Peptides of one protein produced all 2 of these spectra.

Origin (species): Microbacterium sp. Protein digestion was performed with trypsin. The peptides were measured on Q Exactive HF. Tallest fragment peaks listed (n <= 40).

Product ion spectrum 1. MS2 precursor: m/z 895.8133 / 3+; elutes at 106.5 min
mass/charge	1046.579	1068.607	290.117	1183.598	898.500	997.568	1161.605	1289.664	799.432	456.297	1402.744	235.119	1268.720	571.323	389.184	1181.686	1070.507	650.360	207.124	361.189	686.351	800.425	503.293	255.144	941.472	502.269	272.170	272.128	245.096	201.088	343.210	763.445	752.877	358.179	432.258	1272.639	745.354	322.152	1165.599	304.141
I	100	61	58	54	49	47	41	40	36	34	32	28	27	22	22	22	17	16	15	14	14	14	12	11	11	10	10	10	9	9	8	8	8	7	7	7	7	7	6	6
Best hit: EAALEGVRDELPHSIAVVIDDIAPR [0.99]
Peak labels: b2 201.09, PH-CO internal 207.12, PH internal 235.12, y2-NH3 255.14, b3 272.13, y2 272.17, PHS-H2O internal 304.14, PHS internal 322.15, y3 343.21, y4 456.30, y5 571.32, y6 686.35, b14²⁺ 752.88, y7 799.43, b15-H2O²⁺ 800.43, y8 898.50, b9 941.47, y9 997.57, y10 1068.61, b10 1070.51, b11-H2O 1165.60, y11 1181.69, b11 1183.60, y12 1268.72

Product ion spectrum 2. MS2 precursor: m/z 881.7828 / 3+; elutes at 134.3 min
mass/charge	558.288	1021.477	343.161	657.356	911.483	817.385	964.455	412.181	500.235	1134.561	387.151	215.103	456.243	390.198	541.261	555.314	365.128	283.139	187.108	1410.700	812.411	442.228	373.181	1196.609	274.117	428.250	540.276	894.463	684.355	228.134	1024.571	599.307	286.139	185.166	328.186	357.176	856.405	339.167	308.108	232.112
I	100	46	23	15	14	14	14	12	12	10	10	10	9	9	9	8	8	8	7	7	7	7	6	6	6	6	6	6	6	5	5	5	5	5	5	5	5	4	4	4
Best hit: LNDLVEQVLGDVDVIGFC(cam)VPANEK [0.99]
Peak labels: DV-CO internal 187.11, DV internal 215.10, b2 228.13, PAN internal 283.14, LGD internal 286.14, FC(cam) internal 308.11, DLV internal 328.19, VEQ-H2O internal 339.17, b3 343.16, VEQ internal 357.18, GFC(cam) internal 365.13, GDVD internal 387.15, y3 390.20, PANE internal 412.18, a4 428.25, NDLV internal 442.23, b4 456.24, y5-H2O 540.28, y5-NH3 541.26, b5 555.31, y5 558.29, y6 657.36, b6 684.36, b7 812.41, y7 817.39, b8-NH3 894.46, b8 911.48, y8 964.46, y9 1021.48, b9 1024.57, y10 1134.56, b11 1196.61, b13 1410.70

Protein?
GTPase Era (era, A0AAD4A0A9, Microbacterium maritypicum).

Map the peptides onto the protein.
LNDLVEQVLGDVDVIGFCVPANEK (82-105), EAALEGVRDELPHSIAVVIDDIAPR (206-230).

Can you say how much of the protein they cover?
49 of 304 residues covered (16%).